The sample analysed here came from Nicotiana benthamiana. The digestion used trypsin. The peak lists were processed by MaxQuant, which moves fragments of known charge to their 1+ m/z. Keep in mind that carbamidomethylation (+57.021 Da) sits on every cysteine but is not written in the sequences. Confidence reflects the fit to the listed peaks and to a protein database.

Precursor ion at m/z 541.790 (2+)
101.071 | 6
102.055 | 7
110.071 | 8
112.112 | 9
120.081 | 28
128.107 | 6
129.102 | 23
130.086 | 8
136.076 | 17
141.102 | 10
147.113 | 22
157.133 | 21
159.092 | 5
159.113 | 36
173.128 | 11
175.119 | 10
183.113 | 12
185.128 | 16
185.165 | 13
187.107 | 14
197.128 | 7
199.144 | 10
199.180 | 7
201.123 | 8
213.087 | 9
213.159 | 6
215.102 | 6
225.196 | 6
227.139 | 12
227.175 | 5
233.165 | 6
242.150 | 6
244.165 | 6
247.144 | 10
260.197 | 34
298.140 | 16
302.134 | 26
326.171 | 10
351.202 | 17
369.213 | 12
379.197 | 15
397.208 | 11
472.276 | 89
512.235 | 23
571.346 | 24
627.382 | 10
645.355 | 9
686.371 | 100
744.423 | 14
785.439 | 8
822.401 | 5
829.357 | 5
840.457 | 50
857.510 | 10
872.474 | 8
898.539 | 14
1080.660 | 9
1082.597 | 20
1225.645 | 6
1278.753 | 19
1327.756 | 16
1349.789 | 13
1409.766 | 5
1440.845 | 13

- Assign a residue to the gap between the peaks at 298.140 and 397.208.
  That is a gap of 99.068, so it matches valine (V) (residue mass 99.068).

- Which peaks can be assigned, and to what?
  147.113 (y1 +K), 260.197 (y2 +I), 472.276 (y4 +PD), 571.346 (y5 +V), 686.371 (y6 +D), 785.439 (y7 +V), 872.474 (y8 +S), 298.140 (b3 +[Gln->pyro-Glu]-QVS), 397.208 (b4 +V), 512.235 (b5 +D), 129.102 (y1-H2O), 130.086 (y1-NH3), 379.197 (b4-H2O), 183.113 (a2), 369.213 (a4), 302.134 (internal SVD), 326.171 (internal PDI), 101.071 (imm Q)

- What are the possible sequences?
  [Gln->pyro-Glu]-QVSVDVPDIK
Est. probability: 99%

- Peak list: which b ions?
  b3, b4 and b5.

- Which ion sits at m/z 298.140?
  m/z 298.140 is b3: the first 3 residues (QVS), charge 1+.

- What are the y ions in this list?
  y1, y2, y4, y5, y6, y7 and y8.

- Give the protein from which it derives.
  ATP-dependent zinc metalloprotease FTSH, chloroplastic (LOC104219263, A0A1U7W0P9, Nicotiana sylvestris), residues 395 to 404; number of other genes with the same peptide: 2.